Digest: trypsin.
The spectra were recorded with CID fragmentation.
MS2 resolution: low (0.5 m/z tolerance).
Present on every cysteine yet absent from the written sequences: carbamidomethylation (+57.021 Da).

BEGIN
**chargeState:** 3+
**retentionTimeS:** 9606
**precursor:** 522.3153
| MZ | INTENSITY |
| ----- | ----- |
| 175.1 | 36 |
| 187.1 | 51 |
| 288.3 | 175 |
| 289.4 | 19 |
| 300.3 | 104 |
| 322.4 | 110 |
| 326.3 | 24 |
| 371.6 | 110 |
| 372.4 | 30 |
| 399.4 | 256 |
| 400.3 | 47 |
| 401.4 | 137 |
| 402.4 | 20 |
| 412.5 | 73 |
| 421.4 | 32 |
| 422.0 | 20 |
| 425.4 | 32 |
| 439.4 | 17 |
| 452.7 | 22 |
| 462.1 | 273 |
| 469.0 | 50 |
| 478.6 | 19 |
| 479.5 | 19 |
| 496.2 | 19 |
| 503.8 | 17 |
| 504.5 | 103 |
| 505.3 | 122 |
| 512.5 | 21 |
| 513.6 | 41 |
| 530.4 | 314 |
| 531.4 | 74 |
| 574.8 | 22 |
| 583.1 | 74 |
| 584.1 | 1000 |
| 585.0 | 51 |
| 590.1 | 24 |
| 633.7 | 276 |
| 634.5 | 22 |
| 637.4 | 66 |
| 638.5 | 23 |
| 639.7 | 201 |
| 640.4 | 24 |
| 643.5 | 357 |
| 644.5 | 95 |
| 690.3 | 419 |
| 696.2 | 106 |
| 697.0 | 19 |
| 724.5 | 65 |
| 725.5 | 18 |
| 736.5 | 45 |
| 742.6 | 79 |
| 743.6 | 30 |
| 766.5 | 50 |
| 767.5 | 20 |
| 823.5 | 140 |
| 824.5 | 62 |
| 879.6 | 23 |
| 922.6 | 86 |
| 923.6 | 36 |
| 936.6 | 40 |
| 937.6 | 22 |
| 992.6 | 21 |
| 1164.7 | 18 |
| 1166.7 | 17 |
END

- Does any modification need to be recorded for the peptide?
  Nope.

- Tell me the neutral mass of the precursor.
  Multiplying (m/z − 1.00728) by 3 gives a neutral mass of 1563.924 Da.

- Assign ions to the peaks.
  175.1	y1
187.1	b2
288.3	y2
300.3	b3
322.4	y5 2+
399.4	b4
400.3	b4 M+1
401.4	y3
402.4	y3 M+1
421.4	y7 2+
462.1	b9 2+
512.5	y4-H2O
530.4	y4
531.4	y4 M+1
583.1	b11 2+
584.1	y10 2+
633.7	y11 2+
639.7	b12 2+
643.5	y5
644.5	y5 M+1
690.3	y12 2+
696.2	b13 2+
724.5	b7
725.5	b7 M+1
742.6	y6
743.6	y6 M+1
823.5	b8
824.5	b8 M+1
922.6	b9
923.6	b9 M+1
1164.7	b11
1166.7	y10

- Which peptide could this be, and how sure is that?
  GELVPLDVVLELLR (confidence 99%)

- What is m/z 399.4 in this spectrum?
  The identity of the m/z 399.4 peak is b4: the first 4 residues (GELV), charge 1+.

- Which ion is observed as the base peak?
  m/z 584.1 is identified as y10 2+, representing the last 10 residues (PLDVVLELLR), charge 2+.